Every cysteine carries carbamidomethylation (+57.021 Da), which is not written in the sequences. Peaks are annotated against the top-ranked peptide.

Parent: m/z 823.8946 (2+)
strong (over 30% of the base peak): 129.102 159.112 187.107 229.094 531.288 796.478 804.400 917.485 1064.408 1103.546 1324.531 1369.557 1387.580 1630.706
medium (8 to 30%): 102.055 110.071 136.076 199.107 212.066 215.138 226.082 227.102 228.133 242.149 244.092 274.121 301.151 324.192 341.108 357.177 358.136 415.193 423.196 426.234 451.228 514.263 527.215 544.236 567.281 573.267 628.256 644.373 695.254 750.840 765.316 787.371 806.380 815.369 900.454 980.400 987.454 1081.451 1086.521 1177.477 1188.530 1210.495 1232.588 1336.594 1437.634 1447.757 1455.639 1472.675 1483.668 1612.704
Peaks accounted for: 531.288: y5; 644.373: y6 +I; 804.400: y7 +C; 917.485: y8 +I; 1103.546: y10 +GE; 1232.588: y11 +E; 187.107: b2 +SV; 301.151: b3 +N; 415.193: b4 +N; 544.236: b5 +E; 514.263: y5-NH3; 787.371: y7-NH3; 900.454: y8-NH3; 1086.521: y10-NH3; 527.215: b5-NH3; 159.112: a2; 815.369: prec-NH3²⁺; 358.136: int(NNE); 102.055: imm. E
Shortlist:
  SVNNEGEICIKGNNV, confident
Molecular formula: C66H111N21O26S
Calculated mass: 1645.7730 Da
Intensity explained: 39%
Cleavages seen: 8 of 14
Protein's organism: Mus musculus
Precursor neutral mass: 1645.775 Da
Order not fixed by the main ion series: S1-V2, G6-E7, K11-V15

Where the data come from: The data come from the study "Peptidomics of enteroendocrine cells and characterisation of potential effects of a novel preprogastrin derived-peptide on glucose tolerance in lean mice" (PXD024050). Sample origin: Mus musculus. FACS-sorted cells or tissue homogenised in 6 M guanidine HCl, 80% acetonitrile precipitation, HLB µElution SPE, reduction and alkylation; nano-flow LC-MS/MS on Q Exactive Plus, data-dependent acquisition, PEAKS identification. Enzyme field: none; sample not digested.